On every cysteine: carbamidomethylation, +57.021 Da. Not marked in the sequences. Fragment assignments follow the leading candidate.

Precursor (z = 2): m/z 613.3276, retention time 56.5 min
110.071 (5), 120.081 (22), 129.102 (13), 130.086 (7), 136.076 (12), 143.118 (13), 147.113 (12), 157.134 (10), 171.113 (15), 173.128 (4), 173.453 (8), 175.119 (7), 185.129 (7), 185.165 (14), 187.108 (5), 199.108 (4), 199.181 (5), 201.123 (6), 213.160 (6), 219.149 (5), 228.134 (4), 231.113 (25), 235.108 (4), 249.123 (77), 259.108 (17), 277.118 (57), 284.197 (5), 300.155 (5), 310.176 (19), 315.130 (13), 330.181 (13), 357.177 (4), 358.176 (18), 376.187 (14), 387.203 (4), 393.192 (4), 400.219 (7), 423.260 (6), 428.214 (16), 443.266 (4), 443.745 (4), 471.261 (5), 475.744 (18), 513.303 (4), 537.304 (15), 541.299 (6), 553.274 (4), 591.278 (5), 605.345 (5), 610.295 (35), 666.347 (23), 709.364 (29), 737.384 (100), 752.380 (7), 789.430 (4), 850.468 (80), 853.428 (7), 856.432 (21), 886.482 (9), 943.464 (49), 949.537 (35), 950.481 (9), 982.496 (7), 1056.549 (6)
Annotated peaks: {"147.113": "y1 +K", "310.176": "y2 +Y", "423.260": "y3 +L", "537.304": "y4 +N", "666.347": "y5 +E", "737.384": "y6 +A", "850.468": "y7 +I", "949.537": "y8 +V", "277.118": "b2 +EF", "376.187": "b3 +V", "129.102": "y1-H2O", "130.086": "y1-NH3", "259.108": "b2-H2O", "358.176": "b3-H2O", "471.261": "b4-H2O", "249.123": "a2", "157.134": "internal IA-CO", "185.129": "internal IA", "185.165": "internal VI-CO", "213.160": "internal VI", "228.134": "internal NL", "284.197": "internal VIA", "315.130": "internal AEN", "357.177": "internal ENL", "428.214": "internal IAEN", "120.081": "imm F", "136.076": "imm Y"}
Candidate: EFVIAENLYK, probability 99%
PTMs: none | Explained intensity: 62% | Cleavages seen: 8 of 9 | Precursor neutral mass: 1224.641 Da | Order not shown by the fragments: E1-F2

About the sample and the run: The study's record names Sulfurospirillum multivorans and Sulfurospirillum cavolei NBRC 109482. Sample details: material: cells; extract: crude extract, short SDS gel cleanup. Proteolysis: trypsin. Instrument used: Orbitrap Fusion. Fragmentation used: HCD.